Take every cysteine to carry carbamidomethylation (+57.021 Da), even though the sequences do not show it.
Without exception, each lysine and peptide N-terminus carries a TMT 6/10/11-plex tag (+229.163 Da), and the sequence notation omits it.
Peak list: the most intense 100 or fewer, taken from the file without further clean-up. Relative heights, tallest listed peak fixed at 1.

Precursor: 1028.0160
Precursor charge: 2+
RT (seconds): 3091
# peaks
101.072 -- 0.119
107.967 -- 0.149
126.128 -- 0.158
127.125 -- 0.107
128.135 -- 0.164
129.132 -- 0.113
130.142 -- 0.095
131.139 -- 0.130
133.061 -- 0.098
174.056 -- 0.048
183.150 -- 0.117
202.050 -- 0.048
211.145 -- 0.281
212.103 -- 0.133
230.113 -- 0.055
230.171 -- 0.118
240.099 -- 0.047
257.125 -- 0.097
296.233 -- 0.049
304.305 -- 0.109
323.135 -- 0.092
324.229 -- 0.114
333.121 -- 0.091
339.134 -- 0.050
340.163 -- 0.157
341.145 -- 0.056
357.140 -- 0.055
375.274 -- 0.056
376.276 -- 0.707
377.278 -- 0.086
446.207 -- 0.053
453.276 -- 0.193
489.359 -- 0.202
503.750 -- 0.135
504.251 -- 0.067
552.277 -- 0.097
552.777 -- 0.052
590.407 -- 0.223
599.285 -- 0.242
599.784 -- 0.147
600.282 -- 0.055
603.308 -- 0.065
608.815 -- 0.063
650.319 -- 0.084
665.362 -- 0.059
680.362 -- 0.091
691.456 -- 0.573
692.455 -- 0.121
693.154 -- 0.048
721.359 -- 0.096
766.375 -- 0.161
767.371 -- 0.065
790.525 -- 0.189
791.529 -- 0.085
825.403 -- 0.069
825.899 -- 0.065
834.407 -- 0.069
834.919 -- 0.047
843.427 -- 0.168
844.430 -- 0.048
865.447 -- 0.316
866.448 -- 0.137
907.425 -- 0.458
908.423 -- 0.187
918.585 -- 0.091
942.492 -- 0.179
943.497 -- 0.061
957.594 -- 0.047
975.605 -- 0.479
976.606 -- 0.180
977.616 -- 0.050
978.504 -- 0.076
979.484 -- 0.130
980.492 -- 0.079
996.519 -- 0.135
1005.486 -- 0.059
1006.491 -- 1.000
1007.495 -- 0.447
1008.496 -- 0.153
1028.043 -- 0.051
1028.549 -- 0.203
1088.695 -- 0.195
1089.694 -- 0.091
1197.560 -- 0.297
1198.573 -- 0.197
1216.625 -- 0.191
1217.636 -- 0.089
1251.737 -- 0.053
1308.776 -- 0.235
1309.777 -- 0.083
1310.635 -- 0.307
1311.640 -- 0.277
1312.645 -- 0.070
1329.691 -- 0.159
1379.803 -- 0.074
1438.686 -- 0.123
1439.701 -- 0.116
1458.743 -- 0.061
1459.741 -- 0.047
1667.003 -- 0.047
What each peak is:
| m/z | ion |
|---|---|
| 133.061 | y1 +N |
| 603.308 | b3 +VCN |
| 766.375 | b4 +Y |
| 865.447 | b5 +V |
| 979.484 | b6 +N |
| 1197.560 | b7 +W(diox) |
| 1310.635 | b8 +I |
| 1438.686 | b9 +Q |
| 257.125 | y3-H2O |
| 101.072 | imm. Q |
| 230.171 | tag ion |
| 126.128 | tag reporter |
| 127.125 | tag reporter |
| 128.135 | tag reporter |
| 129.132 | tag reporter |
| 130.142 | tag reporter |
| 131.139 | tag reporter |
| 866.448 | b5 iso1 |
| 980.492 | b6 iso1 |
| 1198.573 | b7 iso1 |
| 1311.640 | b8 iso1 |
| 1312.645 | b8 iso2 |
| 1439.701 | b9 iso1 |
Top candidate: VCNYVNW(diox)IQQTIAAN (40%) / anything else (60%)
Precursor neutral mass: 2054.017 Da

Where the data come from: This one is from Rattus norvegicus. Experimental condition: material: adenohypophysis; multiplexed conditions: negative control and GnRH (gonadorelin) treated. Digest: trypsin. Measured on Q Exactive HF (HCD).